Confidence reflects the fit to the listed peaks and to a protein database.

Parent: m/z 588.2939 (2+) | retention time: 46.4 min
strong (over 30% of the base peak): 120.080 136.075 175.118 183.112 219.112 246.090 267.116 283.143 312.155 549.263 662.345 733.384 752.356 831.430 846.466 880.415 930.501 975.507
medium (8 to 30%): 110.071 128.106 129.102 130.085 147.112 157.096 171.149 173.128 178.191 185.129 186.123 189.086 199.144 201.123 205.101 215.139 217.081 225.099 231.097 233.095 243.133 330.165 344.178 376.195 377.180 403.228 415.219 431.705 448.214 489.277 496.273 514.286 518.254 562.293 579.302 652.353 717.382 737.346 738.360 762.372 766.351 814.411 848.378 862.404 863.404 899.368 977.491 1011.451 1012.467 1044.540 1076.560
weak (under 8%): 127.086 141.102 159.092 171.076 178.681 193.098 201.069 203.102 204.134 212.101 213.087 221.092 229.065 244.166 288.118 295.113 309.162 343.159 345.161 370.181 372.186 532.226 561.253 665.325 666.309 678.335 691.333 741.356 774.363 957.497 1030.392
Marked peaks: 175.12 = y1 +R, 376.20 = y3 +SN, 489.28 = y4 +I, 717.38 = y6 +EV, 831.43 = y7 +N, 930.50 = y8 +V, 1044.54 = y9 +N, 246.09 = b2 +MN, 345.16 = b3 +V, 814.41 = y7-NH3, 229.07 = b2-NH3
Leading candidate: MNVNEVISNR
Assignment confidence: 99%
Other candidates: -
Mods: none | Termini: one end was not made by the enzyme | Residues the ladder does not order: E5-V6, S8-N9

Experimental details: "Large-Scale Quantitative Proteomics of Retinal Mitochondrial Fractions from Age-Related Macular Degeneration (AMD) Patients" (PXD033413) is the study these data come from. Organism of origin: Homo sapiens. Recorded for this sample: material: retinal pigment epithelium, organelle-enriched fraction; clinical group: early AMD (Minnesota Grading System stage 2). Cleavage enzyme: trypsin. The spectra were recorded on Orbitrap Fusion Lumos.